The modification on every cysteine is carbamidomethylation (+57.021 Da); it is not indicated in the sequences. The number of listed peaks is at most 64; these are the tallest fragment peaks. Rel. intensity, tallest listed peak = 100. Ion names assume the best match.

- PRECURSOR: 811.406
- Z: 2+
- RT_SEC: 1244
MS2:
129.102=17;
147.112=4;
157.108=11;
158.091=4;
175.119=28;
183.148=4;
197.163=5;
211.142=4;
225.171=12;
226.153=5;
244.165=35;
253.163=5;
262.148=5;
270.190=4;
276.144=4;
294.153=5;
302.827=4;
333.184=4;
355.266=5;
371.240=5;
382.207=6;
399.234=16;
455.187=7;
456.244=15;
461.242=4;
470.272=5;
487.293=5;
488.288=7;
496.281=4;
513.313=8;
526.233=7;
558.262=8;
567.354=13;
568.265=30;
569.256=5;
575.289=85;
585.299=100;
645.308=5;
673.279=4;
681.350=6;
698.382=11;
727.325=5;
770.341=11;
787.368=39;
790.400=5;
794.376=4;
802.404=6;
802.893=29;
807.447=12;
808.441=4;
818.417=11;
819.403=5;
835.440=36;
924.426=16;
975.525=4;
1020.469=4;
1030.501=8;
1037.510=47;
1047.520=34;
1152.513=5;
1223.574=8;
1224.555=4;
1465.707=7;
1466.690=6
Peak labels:
175.119	y1
262.148	y2
333.184	y3
461.242	y4
575.289	y5
787.368	y7
924.426	y8
1037.510	y9
1223.574	y11
1465.707	y13
270.190	b2
399.234	b3
470.272	b4
585.299	b5
698.382	b6
835.440	b7
1047.520	b9
645.308	b11^2
157.108	y1-H2O
158.091	y1-NH3
558.262	y5-NH3
770.341	y7-NH3
253.163	b2-NH3
382.207	b3-NH3
681.350	b6-NH3
818.417	b7-NH3
1030.501	b9-NH3
371.240	a3
807.447	a7
802.404	parent-H2O^2
802.893	parent-NH3^2
455.187	internal PDNQ
Likeliest peptide: RLEADIHPDNQASR
Conf.: secure
Formula: C66H108N24O24
Calculated mass: 1620.7968 Da
Cleavages seen: 12 of 13
From protein: Acetyltransferase (PMI2916, B4EZL8)
Species: Proteus mirabilis
Measured neutral mass: 1620.797 Da

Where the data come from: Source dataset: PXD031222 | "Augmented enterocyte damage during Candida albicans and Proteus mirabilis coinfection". Species listed for the study: Candida albicans and Proteus mirabilis HI4320. Sample conditions: strain: HI4320; medium: KBM cell culture medium; treatment: none (unconditioned medium); time: 5 h. The protease here was trypsin. Recorded on Q Exactive HF.